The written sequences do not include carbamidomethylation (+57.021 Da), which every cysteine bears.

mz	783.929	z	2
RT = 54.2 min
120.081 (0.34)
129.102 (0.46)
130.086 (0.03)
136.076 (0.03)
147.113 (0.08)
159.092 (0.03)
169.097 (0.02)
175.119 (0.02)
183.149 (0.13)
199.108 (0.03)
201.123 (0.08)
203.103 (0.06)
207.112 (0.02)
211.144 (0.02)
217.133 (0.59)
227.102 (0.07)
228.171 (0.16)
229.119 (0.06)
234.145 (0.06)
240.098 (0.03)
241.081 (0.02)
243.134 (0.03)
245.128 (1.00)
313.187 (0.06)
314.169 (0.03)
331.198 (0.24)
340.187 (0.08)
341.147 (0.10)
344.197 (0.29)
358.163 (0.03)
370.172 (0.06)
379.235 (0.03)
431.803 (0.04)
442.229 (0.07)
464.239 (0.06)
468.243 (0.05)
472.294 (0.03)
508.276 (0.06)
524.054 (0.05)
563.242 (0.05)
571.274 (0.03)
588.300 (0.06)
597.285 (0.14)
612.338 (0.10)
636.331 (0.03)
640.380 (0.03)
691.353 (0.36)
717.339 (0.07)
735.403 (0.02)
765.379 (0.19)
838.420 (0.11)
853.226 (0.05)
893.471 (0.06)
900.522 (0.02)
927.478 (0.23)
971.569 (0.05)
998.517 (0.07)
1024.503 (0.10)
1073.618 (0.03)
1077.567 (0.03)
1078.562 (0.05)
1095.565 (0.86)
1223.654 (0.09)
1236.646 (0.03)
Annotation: 120.081 (immonium F); 129.102 (y1-H2O); 130.086 (y1-NH3); 147.113 (y1); 169.097 (int(PA)); 183.149 (int(PI-CO)); 199.108 (int(EP-CO)); 211.144 (int(PI)); 217.133 (a2); 227.102 (int(EP)); 228.171 (int(VK)); 234.145 (y2); 243.134 (int(IE)); 245.128 (b2); 313.187 (y3-H2O); 314.169 (y3-NH3); 331.198 (y3); 340.187 (int(PIE)); 344.197 (b3); 379.235 (int(PAPI)); 442.229 (y4-H2O); 464.239 (y8²⁺); 468.243 (int(PIEQ)); 472.294 (b4); 508.276 (int(PAPIE)); 571.274 (y5-NH3); 588.300 (y5); 597.285 (int(PIEQE)); 612.338 (y11²⁺); 636.331 (int(PAPIEQ)); 640.380 (b6); 717.339 (y6); 735.403 (y13²⁺); 927.478 (y8); 998.517 (y9); 1077.567 (y10-H2O); 1095.565 (y10); 1223.654 (y11); 1236.646 (b11)
Peptide candidates:
1. PFVKPAPIEQEPSK - secure, 99%
Mods: none
Bonds covered: 11 of 13
Species: Homo sapiens
Order not fixed by the main ion series: P7-I8, Q10-E11

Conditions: The sample comes from Homo sapiens. Ion dissociation was performed by HCD.